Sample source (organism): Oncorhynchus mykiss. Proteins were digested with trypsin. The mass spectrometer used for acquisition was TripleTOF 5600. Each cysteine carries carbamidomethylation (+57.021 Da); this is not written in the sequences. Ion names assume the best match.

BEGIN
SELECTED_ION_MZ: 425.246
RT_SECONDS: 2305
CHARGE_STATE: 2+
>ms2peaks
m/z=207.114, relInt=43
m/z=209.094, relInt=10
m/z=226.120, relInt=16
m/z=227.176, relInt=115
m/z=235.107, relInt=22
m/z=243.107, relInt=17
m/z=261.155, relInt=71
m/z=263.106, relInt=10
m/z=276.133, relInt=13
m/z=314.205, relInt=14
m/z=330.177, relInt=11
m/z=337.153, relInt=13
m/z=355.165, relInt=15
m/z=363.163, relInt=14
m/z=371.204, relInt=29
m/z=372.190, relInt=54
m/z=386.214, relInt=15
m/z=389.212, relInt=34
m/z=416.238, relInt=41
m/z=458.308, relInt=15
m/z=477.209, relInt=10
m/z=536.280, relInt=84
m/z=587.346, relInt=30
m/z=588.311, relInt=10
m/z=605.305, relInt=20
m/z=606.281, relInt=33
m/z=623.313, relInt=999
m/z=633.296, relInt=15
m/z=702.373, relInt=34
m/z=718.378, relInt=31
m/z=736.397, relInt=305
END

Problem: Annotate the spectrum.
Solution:
y2 +NK: 261.155
y3 +Q: 389.212
y4 +F: 536.280
y5 +S: 623.313
y6 +L: 736.397
b2 +LL: 227.176
b3 +S: 314.205
y3-H2O: 371.204
y3-NH3: 372.190
y5-H2O: 605.305
y5-NH3: 606.281
y6-H2O: 718.378
precursor-H2O++: 416.238
internal-SF-CO: 207.114
internal-SF: 235.107
internal-QN: 243.107
internal-FQ: 276.133
internal-SFQ: 363.163
internal-SFQN: 477.209

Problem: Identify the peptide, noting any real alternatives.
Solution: LLSFQNK
Estimated confidence: almost certain

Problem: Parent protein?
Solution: Ferritin (LOC110537946, A0A8C7R2U6), residues 73 to 79 (not unique: other genes encoding it, 16).

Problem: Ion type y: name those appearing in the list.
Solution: y2, y3, y4, y5 and y6.

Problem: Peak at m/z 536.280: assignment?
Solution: That peak, m/z 536.280, is y4: the last 4 residues (FQNK), charge 1+.

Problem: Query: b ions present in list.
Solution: b2 and b3.